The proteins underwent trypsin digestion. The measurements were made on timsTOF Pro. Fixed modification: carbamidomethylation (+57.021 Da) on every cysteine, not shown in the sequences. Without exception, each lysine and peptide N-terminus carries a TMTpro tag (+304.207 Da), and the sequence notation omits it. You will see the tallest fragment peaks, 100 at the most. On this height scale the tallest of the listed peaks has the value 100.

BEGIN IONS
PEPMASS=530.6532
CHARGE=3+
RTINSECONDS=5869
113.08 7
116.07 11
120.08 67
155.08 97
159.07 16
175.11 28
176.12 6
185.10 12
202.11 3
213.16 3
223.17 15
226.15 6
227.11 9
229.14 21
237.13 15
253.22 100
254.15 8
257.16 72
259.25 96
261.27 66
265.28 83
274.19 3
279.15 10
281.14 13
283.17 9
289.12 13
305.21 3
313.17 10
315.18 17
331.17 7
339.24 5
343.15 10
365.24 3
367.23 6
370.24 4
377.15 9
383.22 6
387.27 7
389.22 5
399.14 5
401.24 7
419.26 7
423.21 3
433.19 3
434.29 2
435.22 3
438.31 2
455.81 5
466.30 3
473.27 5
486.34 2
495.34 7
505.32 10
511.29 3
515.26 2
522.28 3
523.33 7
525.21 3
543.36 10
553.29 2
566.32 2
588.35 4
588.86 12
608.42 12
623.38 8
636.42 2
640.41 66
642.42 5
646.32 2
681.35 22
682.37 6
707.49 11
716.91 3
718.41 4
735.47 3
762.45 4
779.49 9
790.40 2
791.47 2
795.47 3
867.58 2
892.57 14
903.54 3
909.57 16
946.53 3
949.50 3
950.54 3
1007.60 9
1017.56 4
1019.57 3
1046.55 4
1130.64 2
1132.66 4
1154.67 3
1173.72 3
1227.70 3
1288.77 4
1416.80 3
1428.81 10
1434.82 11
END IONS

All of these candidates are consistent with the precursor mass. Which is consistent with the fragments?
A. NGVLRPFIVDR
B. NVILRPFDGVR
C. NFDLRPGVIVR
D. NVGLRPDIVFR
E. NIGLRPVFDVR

C, which is NFDLRPGVIVR. Matching the b and y ions to the spectrum gives 1 for A, 2 for B, 9 for C, 1 for D and 2 for E.

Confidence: confident
Fragment ions: 274.19 y2, 387.27 y3, 486.34 y4, 543.36 y5, 640.41 y6, 419.26 b1, 566.32 b2, 681.35 b3, 950.54 b5, 257.16 y2-NH3, 370.24 y3-NH3, 623.38 y6-NH3, 779.49 y7-NH3, 892.57 y8-NH3, 1007.60 y9-NH3, 1154.67 y10-NH3, 367.23 int PGVI, 466.30 int PGVIV, 120.08 imm(F), 305.21 whole tag